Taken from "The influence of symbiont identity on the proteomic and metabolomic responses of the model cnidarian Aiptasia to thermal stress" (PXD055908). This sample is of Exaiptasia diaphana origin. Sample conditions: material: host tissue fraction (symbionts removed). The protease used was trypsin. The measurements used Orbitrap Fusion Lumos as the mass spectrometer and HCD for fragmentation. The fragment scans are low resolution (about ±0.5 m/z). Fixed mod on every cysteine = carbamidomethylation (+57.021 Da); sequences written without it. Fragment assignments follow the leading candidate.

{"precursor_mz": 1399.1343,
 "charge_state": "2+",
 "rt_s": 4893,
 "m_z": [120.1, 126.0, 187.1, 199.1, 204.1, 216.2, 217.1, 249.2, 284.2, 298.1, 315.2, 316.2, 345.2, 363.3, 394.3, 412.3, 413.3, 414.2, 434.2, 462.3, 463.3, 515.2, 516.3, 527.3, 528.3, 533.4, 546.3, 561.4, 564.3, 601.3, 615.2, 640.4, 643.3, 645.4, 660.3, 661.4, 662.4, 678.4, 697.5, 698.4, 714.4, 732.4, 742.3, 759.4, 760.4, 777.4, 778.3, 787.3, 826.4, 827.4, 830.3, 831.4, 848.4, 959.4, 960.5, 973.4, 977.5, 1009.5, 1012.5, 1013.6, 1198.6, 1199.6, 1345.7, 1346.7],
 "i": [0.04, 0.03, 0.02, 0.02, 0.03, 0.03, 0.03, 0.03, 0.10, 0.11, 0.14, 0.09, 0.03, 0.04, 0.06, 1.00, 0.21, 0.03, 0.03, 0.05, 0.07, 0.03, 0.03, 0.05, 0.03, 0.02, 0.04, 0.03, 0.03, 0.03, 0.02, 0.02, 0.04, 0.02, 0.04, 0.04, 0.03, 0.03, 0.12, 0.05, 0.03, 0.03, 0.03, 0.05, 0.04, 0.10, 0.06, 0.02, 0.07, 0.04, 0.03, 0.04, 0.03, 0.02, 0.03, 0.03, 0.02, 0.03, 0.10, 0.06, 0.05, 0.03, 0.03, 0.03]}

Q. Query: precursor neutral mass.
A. Mass (neutral) 2796.254 Da, computed as (m/z − 1.00728) × 2.

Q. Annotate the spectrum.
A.
315.2  y3
412.3  y4
527.3  y5
640.4  y6
697.5  y7
826.4  y8
1012.5  y9
1198.6  y10
1345.7  y11
217.1  b2
316.2  b3
463.3  b4
564.3  b5
678.4  b6
777.4  b7
848.4  b8
977.5  b9
394.3  y4-18
199.1  b2-18
298.1  b3-18
546.3  b5-18
660.3  b6-18
661.4  b6-17
830.3  b8-18
831.4  b8-17
959.4  b9-18
960.5  b9-17
120.1  F immonium
413.3  y4 isotope
698.4  y7 isotope
778.3  b7 isotope
827.4  y8 isotope
1013.6  y9 isotope
1199.6  y10 isotope
1346.7  y11 isotope

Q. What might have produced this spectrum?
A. DTVFTNVAETSDGDFWWEGLDPPAK (confidence 99%)

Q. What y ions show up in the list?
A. y3, y4, y5, y6, y7, y8, y9, y10 and y11.

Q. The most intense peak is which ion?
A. The peak at m/z 412.3 is the ion y4, which here means the last 4 residues (PPAK), charge 1+.

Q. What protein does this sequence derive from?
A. phosphoenolpyruvate carboxykinase (GTP) (A0A913X244), residues 376 to 400; number of other genes with the same peptide: 1.